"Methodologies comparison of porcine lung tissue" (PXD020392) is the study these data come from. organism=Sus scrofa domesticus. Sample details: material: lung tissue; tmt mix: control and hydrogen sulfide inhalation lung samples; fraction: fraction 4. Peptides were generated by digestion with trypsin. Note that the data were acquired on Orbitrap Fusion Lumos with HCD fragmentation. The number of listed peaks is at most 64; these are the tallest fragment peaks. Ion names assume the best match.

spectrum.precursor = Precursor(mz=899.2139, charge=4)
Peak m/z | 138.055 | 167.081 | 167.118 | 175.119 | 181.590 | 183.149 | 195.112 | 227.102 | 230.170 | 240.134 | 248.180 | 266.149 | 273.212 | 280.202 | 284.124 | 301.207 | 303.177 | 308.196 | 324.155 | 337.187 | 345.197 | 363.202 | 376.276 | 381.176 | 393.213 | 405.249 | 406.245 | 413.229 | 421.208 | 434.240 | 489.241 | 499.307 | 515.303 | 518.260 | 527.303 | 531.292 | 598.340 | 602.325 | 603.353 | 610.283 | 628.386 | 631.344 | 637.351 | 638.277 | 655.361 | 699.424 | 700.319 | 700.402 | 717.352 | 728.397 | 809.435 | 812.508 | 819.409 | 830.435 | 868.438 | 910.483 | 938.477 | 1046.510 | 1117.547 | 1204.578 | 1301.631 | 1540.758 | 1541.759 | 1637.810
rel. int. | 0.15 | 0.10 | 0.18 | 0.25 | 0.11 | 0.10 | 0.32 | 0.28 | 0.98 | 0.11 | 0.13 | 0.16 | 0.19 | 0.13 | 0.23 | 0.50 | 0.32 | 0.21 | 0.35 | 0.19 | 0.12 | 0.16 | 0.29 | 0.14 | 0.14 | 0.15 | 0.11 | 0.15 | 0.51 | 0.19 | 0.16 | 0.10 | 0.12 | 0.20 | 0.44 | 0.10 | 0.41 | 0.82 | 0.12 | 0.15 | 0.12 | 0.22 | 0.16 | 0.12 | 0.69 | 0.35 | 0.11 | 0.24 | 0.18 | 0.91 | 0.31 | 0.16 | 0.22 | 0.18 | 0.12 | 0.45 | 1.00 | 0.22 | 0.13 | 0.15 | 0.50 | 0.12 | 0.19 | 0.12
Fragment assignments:
938.477: b8
230.170: whole tag
602.325: y5
655.361: b5
421.208: internal-EPPP
1301.631: y12
301.207: b1
910.483: a8
527.303: b3
598.340: b4
324.155: internal-EPP
195.112: internal-PP
303.177: y2
809.435: b7
227.102: internal-PE
175.119: y1
284.124: internal-PGE
819.409: y16²⁺
1046.510: y9
631.344: internal-PPEPPL
308.196: internal-PPL
518.260: internal-PPPEP
1541.759: y15 iso1
337.187: internal-PPAA
273.212: a1
434.240: internal-PPPAA
830.435: y7
167.118: internal-PP-CO
717.352: y6
489.241: y4
363.202: internal-PPPA
637.351: b5-H2O
266.149: internal-PPA
405.249: internal-PPLP
1204.578: y11
381.176: internal-PGEP
1117.547: y10
1540.758: y15
1637.810: y16
240.134: internal-PAA
700.319: y6-NH3
531.292: internal-PPPPAA
499.307: a3
Putative IDs:
  (+229.16)-APEAGPGEPPPEPPLPPPPPAAPSASELDLGEQR 99%
Monoisotopic mass: 3592.8252 Da
Bonds covered: 18 of 33
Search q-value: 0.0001
Neutral mass: 3592.826 Da